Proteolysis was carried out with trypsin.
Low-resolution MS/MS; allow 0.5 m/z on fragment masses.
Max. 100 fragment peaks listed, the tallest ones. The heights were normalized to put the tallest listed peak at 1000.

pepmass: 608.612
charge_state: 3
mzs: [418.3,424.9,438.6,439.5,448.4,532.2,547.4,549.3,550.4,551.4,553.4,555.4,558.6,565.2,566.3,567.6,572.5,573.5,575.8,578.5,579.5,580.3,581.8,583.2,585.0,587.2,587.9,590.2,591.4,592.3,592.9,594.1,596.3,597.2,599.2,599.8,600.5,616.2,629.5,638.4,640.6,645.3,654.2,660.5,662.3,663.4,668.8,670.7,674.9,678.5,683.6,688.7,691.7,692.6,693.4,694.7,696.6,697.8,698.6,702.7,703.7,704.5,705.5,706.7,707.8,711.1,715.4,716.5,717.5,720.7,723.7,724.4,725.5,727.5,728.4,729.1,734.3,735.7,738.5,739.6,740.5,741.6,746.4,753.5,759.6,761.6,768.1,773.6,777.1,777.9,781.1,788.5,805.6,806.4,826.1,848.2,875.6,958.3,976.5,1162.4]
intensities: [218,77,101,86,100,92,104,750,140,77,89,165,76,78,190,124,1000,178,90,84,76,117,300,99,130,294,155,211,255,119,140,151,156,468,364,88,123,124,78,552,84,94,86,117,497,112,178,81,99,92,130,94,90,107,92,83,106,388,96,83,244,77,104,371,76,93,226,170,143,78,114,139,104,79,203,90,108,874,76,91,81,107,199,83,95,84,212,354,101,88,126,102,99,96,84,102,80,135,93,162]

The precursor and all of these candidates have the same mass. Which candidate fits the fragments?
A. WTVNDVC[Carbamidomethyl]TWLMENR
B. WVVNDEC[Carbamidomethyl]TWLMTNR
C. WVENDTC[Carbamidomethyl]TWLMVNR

Option A, WTVNDVC[Carbamidomethyl]TWLMENR. Matched ions (b and y): 11 for A, 2 for B and 1 for C.

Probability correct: 99%
Explained peaks:
418.3,y(3) +ENR
549.3,y(4) +M
424.9,y(6) 2+ +WL
555.4,y(8) 2+ +C[Carbamidomethyl]T
715.4,b(6)
875.6,b(7) +C[Carbamidomethyl]
976.5,b(8) +T
1162.4,b(9) +W
581.8,b(9) 2+
638.4,b(10) 2+ +L
629.5,b(10)-H2O 2+
662.3,y(5) or y(10) 2+
550.4,y(4) iso1